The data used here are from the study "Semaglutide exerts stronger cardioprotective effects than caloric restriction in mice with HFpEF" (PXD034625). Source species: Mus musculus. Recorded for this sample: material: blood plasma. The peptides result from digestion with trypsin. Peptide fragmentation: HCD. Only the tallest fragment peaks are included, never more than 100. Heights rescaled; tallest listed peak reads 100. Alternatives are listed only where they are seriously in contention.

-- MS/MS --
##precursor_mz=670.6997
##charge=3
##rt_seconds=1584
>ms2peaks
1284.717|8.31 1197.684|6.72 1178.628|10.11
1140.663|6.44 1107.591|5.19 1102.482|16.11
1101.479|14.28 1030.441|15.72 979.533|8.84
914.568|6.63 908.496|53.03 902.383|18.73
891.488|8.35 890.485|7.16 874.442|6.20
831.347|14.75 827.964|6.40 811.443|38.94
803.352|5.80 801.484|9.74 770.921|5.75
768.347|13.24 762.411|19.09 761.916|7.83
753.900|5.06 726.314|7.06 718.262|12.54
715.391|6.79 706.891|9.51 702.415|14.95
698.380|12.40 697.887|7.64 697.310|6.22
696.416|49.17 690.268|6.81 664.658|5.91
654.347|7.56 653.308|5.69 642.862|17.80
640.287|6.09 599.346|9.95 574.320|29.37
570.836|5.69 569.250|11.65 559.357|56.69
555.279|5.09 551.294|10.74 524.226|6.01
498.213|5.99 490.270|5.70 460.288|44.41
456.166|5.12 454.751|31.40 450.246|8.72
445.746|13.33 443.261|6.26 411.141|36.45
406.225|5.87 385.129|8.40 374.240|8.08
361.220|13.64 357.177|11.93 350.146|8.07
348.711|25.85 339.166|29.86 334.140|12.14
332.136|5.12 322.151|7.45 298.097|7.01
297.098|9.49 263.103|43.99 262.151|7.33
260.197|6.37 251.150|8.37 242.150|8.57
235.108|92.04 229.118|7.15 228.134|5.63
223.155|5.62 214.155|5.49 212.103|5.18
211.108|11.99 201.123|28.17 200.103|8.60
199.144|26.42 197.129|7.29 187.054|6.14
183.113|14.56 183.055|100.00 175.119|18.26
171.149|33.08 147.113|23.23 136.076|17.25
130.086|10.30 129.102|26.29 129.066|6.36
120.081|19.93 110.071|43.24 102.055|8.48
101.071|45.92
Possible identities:
1) EVQLQQSGPELVKP[Oxidation]GASVK	moderate
Neutral mass: 2009.077 Da
Peak labels:
* 101.071 = Q immonium
* 339.166 = b3-H2O+
* 574.320 = y6+
* 201.123 = a2+
* 129.102 = y1-H2O+
* 147.113 = y1+
* 762.411 = y15-NH3++
* 642.862 = y13++
* 702.415 = y7+
* 698.380 = y14-NH3++
* 211.108 = b2-H2O+
* 357.177 = b3+
* 130.086 = y1-NH3+
* 599.346 = y12++
* 801.484 = y8+
* 706.891 = y14++
* 102.055 = a1+
* 891.488 = y17++
* 1284.717 = y13+
* 761.916 = y15-H2O++
* 697.887 = y14-H2O++
* 229.118 = b2+
* 1197.684 = y12+
* 914.568 = y9+
* 1140.663 = y11+
* 443.261 = y5-H2O+
* 874.442 = b17-NH3++
* 770.921 = y15++
* 570.836 = y11++